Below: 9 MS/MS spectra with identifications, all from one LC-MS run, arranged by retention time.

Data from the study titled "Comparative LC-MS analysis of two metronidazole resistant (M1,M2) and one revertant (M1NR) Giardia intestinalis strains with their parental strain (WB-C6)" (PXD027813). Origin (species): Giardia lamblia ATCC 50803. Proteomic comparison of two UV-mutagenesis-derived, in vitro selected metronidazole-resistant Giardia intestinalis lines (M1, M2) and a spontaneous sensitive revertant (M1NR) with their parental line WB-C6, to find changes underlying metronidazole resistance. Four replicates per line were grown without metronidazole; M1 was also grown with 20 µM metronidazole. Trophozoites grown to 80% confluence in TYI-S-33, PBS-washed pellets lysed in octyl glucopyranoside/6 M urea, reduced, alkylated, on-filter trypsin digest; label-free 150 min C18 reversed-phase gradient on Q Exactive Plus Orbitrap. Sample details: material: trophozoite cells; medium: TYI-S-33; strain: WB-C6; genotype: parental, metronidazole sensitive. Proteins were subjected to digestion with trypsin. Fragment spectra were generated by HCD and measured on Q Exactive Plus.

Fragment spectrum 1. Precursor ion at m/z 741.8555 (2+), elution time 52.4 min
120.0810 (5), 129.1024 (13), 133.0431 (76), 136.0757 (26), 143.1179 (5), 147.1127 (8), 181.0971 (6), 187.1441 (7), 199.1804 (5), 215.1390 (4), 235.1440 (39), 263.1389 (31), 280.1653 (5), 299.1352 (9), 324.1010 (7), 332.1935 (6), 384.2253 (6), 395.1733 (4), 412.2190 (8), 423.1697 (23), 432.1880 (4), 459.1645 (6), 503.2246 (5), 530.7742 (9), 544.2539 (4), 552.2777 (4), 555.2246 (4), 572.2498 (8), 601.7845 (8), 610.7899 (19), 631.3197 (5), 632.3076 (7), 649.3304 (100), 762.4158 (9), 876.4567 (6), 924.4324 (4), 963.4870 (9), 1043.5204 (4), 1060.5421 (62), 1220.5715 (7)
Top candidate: VYC(+57.02)PSNIPGYNAK
Posterior probability: 99%
PTMs: carbamidomethylation on C3
Calculated monoisotopic mass: 1481.6973 Da
Precursor neutral mass: 1481.696 Da
Annotated peaks: 129.1024: y1-18 | 133.0431: C(cam) immonium | 136.0757: Y immonium | 147.1127: y1 | 235.1440: a2 | 263.1389: b2 | 299.1352: PSN internal | 324.1010: YC(+57.02) internal | 332.1935: y3 | 395.1733: a3 | 412.2190: PSNI internal | 423.1697: b3 | 432.1880: PGYN internal | 459.1645: C(+57.02)PSN internal | 503.2246: PGYNA internal | 530.7742: y10^2 | 552.2777: y5 | 601.7845: y11-18^2 | 610.7899: y11^2 | 632.3076: y6-17 | 649.3304: y6 | 762.4158: y7 | 876.4567: y8 | 963.4870: y9 | 1043.5204: y10-17 | 1060.5421: y10 | 1220.5715: y11

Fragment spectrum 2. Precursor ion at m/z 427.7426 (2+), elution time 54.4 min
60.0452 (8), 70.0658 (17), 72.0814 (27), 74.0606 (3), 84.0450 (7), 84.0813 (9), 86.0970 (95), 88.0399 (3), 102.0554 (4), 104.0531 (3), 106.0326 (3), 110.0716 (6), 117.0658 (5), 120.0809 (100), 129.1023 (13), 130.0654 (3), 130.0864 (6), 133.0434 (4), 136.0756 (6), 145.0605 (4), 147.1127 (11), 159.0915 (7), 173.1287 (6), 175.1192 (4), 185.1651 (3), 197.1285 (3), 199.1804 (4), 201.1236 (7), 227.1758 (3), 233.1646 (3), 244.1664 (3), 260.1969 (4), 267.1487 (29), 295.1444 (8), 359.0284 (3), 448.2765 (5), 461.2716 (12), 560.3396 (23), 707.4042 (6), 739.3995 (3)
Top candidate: FFVGGSLK
Posterior probability: 99%
PTMs: none
Calculated monoisotopic mass: 853.4698 Da
Precursor neutral mass: 853.471 Da
Annotated peaks: 60.0452: S immonium | 72.0814: V immonium | 84.0813: K-17 immonium | 86.0970: L/I immonium | 117.0658: GS-28 internal | 120.0809: F immonium | 129.1023: y1-18 | 130.0864: y1-17 | 145.0605: GS internal | 147.1127: y1 | 173.1287: SL-28 internal | 201.1236: SL internal | 260.1969: y2 | 267.1487: a2 | 295.1444: b2 | 461.2716: y5 | 560.3396: y6 | 707.4042: y7

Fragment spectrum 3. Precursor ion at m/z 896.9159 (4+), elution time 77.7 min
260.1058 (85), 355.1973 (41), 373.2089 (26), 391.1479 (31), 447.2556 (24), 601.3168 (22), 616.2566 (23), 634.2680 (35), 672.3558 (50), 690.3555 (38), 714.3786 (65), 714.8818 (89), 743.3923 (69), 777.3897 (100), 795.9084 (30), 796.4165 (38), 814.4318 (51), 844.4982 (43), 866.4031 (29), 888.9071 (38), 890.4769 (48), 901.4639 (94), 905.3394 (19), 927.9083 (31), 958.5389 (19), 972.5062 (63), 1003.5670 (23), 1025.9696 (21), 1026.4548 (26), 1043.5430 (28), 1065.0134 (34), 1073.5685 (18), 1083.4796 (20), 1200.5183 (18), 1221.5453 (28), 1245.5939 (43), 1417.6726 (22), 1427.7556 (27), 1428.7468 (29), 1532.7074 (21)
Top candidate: MQMATAPTNPEPHGVEYPVDTASDAASAAAEVEPK via the M+2 peak
Posterior probability: 90%
PTMs: none
Calculated monoisotopic mass: 3581.6290 Da
Precursor neutral mass: 3583.634 Da (M+2 peak)
Annotated peaks: 260.1058: b2 | 355.1973: y3-18 | 373.2089: y3 | 391.1479: b3 | 601.3168: y5 | 616.2566: b6-18 | 634.2680: b6 | 672.3558: y6 | 743.3923: y7 | 796.4165: y8-18 | 814.4318: y8 | 901.4639: y9 | 927.9083: b17^2 | 972.5062: y10 | 1025.9696: b19^2 | 1026.4548: b10-17 | 1043.5430: y11 | 1083.4796: b20^2 | 1245.5939: y13 | 1417.6726: y15 | 1532.7074: y16

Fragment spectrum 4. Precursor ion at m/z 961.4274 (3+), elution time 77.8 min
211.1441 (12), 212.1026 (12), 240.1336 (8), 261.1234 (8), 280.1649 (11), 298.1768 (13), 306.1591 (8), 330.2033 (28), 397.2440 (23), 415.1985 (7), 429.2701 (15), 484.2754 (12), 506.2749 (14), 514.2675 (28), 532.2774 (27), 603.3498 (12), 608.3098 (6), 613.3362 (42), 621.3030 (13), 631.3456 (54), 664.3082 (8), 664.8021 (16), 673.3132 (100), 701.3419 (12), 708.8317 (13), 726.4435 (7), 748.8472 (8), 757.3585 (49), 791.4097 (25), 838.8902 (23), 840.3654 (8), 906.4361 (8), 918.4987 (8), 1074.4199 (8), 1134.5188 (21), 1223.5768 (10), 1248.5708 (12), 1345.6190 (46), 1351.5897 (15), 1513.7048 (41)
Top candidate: GTSQNNNDSSSLYPAPNGGNDGLDSIMR via the M+1 peak
Posterior probability: 90%
PTMs: none
Calculated monoisotopic mass: 2880.2580 Da
Precursor neutral mass: 2881.260 Da (M+1 peak)
Annotated peaks: 212.1026: PN internal | 261.1234: YP internal | 306.1591: y2 | 506.2749: y4 | 621.3030: y5 | 664.3082: y13-18^2 | 664.8021: y13-17^2 | 673.3132: y13^2 | 708.8317: y14^2 | 748.8472: y15-17^2 | 757.3585: y15^2 | 791.4097: y7 | 838.8902: y16^2 | 906.4361: y8 | 1074.4199: b11-18 | 1134.5188: y11 | 1248.5708: y12 | 1345.6190: y13 | 1513.7048: y15

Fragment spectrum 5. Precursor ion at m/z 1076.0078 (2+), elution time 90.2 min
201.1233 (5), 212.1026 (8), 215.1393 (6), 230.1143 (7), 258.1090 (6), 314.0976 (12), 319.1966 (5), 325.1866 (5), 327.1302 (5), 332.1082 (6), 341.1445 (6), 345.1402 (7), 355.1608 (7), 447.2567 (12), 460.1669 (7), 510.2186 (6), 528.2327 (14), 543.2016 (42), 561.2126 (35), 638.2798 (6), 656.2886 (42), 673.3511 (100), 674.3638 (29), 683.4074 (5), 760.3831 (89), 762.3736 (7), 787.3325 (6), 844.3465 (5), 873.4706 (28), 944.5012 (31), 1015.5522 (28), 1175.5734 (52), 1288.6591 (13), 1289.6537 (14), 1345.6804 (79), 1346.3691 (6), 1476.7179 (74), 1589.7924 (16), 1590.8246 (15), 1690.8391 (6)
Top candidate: DSEQTIMGLC(+57.02)AALSPEQTAK via the M+1 peak
Posterior probability: 99%
PTMs: carbamidomethylation on C10
Calculated monoisotopic mass: 2149.0031 Da
Precursor neutral mass: 2150.001 Da (M+1 peak)
Annotated peaks: 201.1233: y2-17 | 212.1026: QT-18 internal | 215.1393: TI internal | 230.1143: QT internal | 258.1090: EQ internal | 314.0976: b3-18 | 319.1966: y3 | 327.1302: SEQ-18 internal | 332.1082: b3 | 345.1402: SEQ internal | 355.1608: PEQ internal | 447.2567: y4 | 460.1669: b4 | 543.2016: b5-18 | 561.2126: b5 | 656.2886: b6-18 | 673.3511: y6 | 760.3831: y7 | 787.3325: b7-18 | 844.3465: b8-18 | 873.4706: y8 | 944.5012: y9 | 1015.5522: y10 | 1175.5734: y11 | 1288.6591: y12 | 1289.6537: y12 13C | 1345.6804: y13 | 1476.7179: y14 | 1589.7924: y15 | 1690.8391: y16

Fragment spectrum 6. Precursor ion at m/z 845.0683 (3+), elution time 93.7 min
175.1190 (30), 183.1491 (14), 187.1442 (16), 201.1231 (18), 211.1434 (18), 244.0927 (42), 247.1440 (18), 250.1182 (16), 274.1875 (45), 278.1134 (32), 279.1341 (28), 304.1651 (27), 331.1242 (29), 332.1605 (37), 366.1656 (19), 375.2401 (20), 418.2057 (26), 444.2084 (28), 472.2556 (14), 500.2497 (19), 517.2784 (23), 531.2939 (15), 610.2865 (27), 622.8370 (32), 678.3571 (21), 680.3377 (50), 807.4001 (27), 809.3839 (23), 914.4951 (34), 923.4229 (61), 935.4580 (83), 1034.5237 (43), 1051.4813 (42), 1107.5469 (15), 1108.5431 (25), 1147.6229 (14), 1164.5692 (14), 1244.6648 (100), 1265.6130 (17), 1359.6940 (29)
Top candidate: EYENLKEDFVTLQNEYQDVR via the M+1 peak
Posterior probability: 90%
PTMs: none
Calculated monoisotopic mass: 2531.1816 Da
Precursor neutral mass: 2532.183 Da (M+1 peak)
Annotated peaks: 175.1190: y1 | 274.1875: y2 | 332.1605: y5-17^2 | 500.2497: y4-17 | 517.2784: y4 | 680.3377: y5 | 809.3839: y6 | 923.4229: y7 | 1051.4813: y8 | 1164.5692: y9 | 1265.6130: y10

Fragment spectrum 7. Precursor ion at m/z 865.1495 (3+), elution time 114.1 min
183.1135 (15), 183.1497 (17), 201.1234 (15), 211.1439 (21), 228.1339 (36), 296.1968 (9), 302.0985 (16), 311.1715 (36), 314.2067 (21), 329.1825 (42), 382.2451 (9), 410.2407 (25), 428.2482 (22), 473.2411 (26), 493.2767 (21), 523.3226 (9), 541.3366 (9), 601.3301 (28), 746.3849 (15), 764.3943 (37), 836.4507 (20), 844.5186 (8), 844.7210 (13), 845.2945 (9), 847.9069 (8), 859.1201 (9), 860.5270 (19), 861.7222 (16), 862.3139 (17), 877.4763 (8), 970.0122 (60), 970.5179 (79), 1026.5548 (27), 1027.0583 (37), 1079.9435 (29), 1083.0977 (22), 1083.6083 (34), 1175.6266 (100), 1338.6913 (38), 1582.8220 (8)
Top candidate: LNTVILPLFDKYPEITEIAQFK via the M+1 peak
Posterior probability: 90%
PTMs: none
Calculated monoisotopic mass: 2591.4251 Da
Precursor neutral mass: 2592.427 Da (M+1 peak)
Annotated peaks: 183.1135: TV-18 internal | 183.1497: LP-28 internal | 201.1234: TV internal | 211.1439: LP internal | 228.1339: b2 | 296.1968: TVI-18 internal | 311.1715: b3-18 | 314.2067: TVI internal | 329.1825: b3 | 410.2407: b4-18 | 428.2482: b4 | 473.2411: PLFD internal | 493.2767: y4 | 523.3226: b5-18 | 541.3366: b5 | 601.3301: PLFDK internal | 764.3943: PLFDKY internal | 836.4507: y7 | 970.0122: y16^2 | 970.5179: y16^2 13C | 1026.5548: y17^2 | 1027.0583: y17^2 13C | 1083.0977: y18^2 | 1083.6083: y18^2 13C | 1175.6266: y10 | 1338.6913: y11

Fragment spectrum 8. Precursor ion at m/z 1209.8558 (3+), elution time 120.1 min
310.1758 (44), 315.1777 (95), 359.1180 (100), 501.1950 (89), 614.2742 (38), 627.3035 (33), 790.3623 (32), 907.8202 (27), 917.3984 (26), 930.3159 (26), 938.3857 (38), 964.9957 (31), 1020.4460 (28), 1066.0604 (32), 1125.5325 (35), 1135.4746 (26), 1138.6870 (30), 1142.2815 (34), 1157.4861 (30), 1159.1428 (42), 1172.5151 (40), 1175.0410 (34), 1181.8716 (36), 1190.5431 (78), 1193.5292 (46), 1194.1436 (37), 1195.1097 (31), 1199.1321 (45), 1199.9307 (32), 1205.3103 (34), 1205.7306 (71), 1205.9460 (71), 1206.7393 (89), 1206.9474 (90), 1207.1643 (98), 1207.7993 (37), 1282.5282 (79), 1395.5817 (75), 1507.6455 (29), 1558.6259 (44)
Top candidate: NDEAALIDLVIHC(+57.02)SSEDWYNTC(+57.02)TEYTTDYK via the M+1 peak
Posterior probability: 90%
PTMs: carbamidomethylation on C13 and carbamidomethylation on C22
Calculated monoisotopic mass: 3625.5501 Da
Precursor neutral mass: 3626.546 Da (M+1 peak)
Annotated peaks: 310.1758: y2 | 359.1180: b3 | 501.1950: b5 | 614.2742: b6 | 627.3035: y5 | 790.3623: y6 | 1020.4460: y8 | 1395.5817: y11 | 1558.6259: y12

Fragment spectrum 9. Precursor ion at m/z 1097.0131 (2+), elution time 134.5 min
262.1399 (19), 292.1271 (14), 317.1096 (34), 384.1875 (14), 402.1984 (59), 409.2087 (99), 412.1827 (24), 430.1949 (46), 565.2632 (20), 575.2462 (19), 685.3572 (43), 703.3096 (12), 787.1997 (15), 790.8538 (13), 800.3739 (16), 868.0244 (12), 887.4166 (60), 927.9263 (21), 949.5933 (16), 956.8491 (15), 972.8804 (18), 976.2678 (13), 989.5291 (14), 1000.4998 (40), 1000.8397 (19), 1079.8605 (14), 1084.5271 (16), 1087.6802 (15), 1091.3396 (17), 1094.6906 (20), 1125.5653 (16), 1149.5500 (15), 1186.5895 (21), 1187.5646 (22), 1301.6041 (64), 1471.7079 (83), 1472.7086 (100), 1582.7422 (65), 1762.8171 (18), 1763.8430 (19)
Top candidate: SGDGLYQGLDWLSDYIFDK via the M+1 peak
Posterior probability: 99%
PTMs: none
Calculated monoisotopic mass: 2191.0110 Da
Precursor neutral mass: 2192.012 Da (M+1 peak)
Annotated peaks: 262.1399: y2 | 292.1271: YQ internal | 317.1096: b4 | 402.1984: a5 | 409.2087: y3 | 412.1827: b5-18 | 430.1949: b5 | 575.2462: b6-18 | 685.3572: y5 | 703.3096: b7-18 | 887.4166: y7 | 1000.4998: y8 | 1186.5895: y9 | 1301.6041: y10 | 1471.7079: y12 | 1472.7086: y12 13C | 1582.7422: y13-17